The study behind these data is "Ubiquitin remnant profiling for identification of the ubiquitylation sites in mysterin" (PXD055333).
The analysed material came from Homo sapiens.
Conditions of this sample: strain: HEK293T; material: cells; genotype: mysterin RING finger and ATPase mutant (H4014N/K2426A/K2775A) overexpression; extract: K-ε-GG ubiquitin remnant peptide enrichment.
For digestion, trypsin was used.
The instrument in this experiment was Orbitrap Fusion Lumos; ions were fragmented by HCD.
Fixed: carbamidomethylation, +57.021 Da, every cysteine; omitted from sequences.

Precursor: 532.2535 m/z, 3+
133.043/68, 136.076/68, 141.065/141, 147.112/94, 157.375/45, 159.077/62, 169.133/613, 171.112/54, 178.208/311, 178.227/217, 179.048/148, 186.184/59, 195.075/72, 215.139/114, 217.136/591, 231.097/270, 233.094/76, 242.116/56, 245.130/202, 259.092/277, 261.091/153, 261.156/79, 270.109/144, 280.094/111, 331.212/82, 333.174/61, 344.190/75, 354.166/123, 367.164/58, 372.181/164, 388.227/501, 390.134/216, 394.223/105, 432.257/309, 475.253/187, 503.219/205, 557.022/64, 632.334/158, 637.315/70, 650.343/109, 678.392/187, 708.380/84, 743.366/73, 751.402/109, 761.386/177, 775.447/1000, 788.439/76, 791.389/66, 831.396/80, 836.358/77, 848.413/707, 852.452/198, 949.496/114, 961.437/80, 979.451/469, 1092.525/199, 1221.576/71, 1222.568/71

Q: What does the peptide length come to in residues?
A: Length: 12 residues.

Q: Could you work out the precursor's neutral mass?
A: 1593.739 Da; that is (m/z − 1.00728) times 3.

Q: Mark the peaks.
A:
y1	147.112
y2	261.156
y4	632.334
y5	761.386
y6	848.413
y7	979.451
y8	1092.525
y9	1221.576
b2	245.130
b4	503.219
y3-18	372.181
y5-18	743.366
y6-17	831.396
y7-18	961.437
a2	217.136
internal-MEE	390.134

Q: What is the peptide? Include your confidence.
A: {"LMEEIMSEK[+114.0429]ENK": "strong, 95%"}

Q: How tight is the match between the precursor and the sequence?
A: +0.5 ppm, based on a calculated m/z of 532.2532.

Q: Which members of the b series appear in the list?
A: b2 and b4.

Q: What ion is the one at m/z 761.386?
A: The signal at m/z 761.386 is annotated y5: the last 5 residues (EKENK), charge 1+.

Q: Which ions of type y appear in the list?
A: y1, y2, y4, y5, y6, y7, y8 and y9.